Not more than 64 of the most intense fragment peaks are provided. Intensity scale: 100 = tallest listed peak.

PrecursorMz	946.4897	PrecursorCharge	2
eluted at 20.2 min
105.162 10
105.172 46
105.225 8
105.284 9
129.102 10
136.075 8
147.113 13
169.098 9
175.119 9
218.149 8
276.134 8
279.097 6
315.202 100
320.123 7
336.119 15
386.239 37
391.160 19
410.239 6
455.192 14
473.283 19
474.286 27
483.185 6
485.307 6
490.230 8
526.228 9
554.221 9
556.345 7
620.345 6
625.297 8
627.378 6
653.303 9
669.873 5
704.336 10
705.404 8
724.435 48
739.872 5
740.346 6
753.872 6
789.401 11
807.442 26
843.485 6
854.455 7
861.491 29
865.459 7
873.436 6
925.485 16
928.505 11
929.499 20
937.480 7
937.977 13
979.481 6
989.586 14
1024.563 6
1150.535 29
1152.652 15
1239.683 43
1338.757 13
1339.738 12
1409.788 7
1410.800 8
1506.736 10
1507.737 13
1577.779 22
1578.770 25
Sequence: YDGFAVSYKHPAAVAPAK, probability 0.99
Mods: none; Formula: C89H130N22O24; Share of listed intensity explained: 71%; Protein match: Tetratricopeptide repeat protein (Amuc_0543, B2UP11); Position in protein: 310-327; Organism: Akkermansia muciniphila; Neutral mass: 1890.965 Da; Order taken from the database: Y1-D2
Fragment assignments:
129.10,y1-H2O
136.08,immonium Y
147.11,y1
169.10,internal PA
218.15,y2
276.13,internal GFA
279.10,b2
315.20,y3
320.12,internal DGF
336.12,b3
386.24,y4
391.16,internal DGFA
410.24,internal PAAVA
455.19,a4
483.19,b4
485.31,y5
526.23,a5
554.22,b5
556.35,y6
620.35,y12^2+
627.38,y7
669.87,y13^2+
704.34,b13^2+
705.40,y14^2+
724.44,y8
753.87,b14^2+
807.44,y16^2+
861.49,y9
873.44,b17^2+
937.48,precursor-H2O^2+
937.98,precursor-NH3^2+
989.59,y10
1150.54,b10-H2O
1152.65,y11
1239.68,y12
1338.76,y13
1409.79,y14
1410.80,y14 13C
1506.74,b14
1507.74,b14 13C
1577.78,b15
1578.77,b15 13C

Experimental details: Organism(s): Akkermansia muciniphila ATCC BAA-835. Experimental condition: strain: MucT (ATCC BAA-835); material: cells; medium: basal medium; treatment: vehicle control; time: 21 h. Protein cleavage by trypsin. Spectra were recorded on Orbitrap Exploris 480 using HCD fragmentation.